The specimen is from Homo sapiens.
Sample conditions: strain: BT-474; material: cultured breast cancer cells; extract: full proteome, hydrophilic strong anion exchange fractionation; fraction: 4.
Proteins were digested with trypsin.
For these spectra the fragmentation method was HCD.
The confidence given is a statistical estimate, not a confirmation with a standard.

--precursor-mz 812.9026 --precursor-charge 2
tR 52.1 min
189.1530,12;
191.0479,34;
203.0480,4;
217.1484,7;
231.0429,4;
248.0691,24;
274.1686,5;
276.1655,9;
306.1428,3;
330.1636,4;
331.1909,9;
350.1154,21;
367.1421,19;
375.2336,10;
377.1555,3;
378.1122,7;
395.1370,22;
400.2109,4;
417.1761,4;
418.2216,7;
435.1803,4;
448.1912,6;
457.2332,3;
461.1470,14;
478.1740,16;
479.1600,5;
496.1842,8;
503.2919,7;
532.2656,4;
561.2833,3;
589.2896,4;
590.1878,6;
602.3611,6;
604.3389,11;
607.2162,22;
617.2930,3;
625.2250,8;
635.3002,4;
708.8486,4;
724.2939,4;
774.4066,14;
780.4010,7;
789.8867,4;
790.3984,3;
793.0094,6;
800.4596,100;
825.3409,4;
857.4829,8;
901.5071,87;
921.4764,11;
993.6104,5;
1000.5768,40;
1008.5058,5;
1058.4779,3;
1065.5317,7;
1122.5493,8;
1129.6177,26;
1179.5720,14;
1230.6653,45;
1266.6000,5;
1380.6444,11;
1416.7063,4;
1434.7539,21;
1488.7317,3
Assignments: 375.2336 (y(3)+); 503.2919 (y(5)+); 604.3389 (y(6)+); 800.4596 (y(8)+); 901.5071 (y(9)+); 1000.5768 (y(10)+); 1129.6177 (y(11)+); 1230.6653 (y(12)+); 1434.7539 (y(14)+); 191.0479 (b(1)+); 248.0691 (b(2)+); 395.1370 (b(3)+); 496.1842 (b(4)+); 625.2250 (b(5)+); 724.2939 (b(6)+); 825.3409 (b(7)+); 478.1740 (b(4)-H2O+); 607.2162 (b(5)-H2O+); 367.1421 (a(3)+); 306.1428 (internal GFT); 330.1636 (internal TEV)
Hits:
#1 (+43.01)-M(+15.99)GFTEVTPVTGASLR 99%
Mods: carbamylation on the N-terminus and oxidation on M1
Precursor error: -1.2 ppm
Neutral mass: 1623.791 Da
Order taken from the database: P8-V9, G11-A12, S13-R15